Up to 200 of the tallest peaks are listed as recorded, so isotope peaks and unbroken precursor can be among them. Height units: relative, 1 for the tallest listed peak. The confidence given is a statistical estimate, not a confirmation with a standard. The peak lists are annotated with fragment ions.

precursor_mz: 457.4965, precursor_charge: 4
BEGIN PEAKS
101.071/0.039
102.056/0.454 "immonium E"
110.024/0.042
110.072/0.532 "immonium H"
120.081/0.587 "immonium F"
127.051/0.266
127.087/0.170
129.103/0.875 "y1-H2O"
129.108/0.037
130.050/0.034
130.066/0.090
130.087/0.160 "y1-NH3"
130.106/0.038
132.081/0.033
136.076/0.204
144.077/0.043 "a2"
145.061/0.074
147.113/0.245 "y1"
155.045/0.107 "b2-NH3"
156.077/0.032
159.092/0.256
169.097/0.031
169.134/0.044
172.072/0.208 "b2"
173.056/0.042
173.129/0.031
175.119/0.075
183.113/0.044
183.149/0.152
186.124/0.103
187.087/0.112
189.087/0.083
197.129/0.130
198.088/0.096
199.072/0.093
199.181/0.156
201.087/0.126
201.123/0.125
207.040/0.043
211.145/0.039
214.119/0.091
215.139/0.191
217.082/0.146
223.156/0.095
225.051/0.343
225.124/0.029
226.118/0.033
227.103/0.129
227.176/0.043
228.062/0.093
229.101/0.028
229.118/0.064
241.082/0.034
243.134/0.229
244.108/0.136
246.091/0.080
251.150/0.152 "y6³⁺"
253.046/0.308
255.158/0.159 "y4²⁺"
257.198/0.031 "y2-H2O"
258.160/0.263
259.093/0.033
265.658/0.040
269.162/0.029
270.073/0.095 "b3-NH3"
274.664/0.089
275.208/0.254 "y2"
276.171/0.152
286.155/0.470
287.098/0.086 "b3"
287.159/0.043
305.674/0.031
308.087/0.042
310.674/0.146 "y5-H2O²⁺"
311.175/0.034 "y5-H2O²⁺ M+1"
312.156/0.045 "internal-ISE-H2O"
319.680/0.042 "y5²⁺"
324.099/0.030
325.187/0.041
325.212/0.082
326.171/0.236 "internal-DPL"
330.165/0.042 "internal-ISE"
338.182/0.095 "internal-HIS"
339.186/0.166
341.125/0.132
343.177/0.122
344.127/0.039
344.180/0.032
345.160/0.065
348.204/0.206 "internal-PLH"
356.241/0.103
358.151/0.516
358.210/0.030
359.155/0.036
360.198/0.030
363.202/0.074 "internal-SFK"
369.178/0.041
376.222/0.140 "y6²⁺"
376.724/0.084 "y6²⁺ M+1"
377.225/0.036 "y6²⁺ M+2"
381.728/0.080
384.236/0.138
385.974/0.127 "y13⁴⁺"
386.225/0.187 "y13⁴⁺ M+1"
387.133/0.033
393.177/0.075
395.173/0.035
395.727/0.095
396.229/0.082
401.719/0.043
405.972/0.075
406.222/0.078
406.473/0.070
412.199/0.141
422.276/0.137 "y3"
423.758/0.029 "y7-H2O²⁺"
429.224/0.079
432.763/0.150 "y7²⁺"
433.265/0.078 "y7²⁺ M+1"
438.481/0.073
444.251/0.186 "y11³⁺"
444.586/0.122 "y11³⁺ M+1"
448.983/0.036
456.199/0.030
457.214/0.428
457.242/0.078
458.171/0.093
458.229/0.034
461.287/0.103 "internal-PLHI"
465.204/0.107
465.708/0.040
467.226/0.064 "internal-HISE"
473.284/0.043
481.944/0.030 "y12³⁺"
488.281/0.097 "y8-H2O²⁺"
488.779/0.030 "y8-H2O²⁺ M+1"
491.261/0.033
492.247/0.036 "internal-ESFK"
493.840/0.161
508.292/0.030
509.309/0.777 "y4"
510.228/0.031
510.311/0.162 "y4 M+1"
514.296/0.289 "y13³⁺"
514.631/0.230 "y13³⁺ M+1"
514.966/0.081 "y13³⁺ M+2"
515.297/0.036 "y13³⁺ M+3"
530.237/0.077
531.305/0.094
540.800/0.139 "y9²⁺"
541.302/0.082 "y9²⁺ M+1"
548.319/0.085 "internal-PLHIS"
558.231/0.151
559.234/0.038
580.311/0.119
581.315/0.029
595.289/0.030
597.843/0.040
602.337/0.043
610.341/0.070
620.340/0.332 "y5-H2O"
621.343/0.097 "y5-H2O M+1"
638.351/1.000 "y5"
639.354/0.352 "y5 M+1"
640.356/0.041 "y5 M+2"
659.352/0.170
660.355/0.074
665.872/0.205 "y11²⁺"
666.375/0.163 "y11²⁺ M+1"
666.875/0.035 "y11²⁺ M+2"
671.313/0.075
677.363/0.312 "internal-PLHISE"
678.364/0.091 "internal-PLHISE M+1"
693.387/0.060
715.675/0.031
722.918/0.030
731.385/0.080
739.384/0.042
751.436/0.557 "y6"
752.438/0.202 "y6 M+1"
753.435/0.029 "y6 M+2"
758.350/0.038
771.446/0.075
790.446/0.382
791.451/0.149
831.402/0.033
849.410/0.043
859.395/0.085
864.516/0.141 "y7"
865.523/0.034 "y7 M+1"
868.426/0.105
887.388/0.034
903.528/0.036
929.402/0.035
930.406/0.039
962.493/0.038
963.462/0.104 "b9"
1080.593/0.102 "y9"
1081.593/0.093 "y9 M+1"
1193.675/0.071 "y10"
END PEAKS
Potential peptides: {"NGDPLHISELLESFKK": 0.99}
Modified residues: none
Molecular formula: C82H131N21O26
Share of listed intensity explained: 50%
Residues the ladder does not order: N1-G2, S8-E9

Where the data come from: The biological source of the sample is Homo sapiens. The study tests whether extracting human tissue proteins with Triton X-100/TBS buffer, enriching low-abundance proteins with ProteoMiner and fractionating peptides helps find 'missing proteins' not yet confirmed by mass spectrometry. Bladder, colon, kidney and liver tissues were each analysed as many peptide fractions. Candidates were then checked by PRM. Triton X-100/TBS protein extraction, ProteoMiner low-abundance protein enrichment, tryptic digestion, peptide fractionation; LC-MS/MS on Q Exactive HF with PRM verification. Sample details: material: bladder tissue; method: LC-MS/MS, Q Exactive HF. The proteins had been digested by trypsin. Ions fragmented via HCD.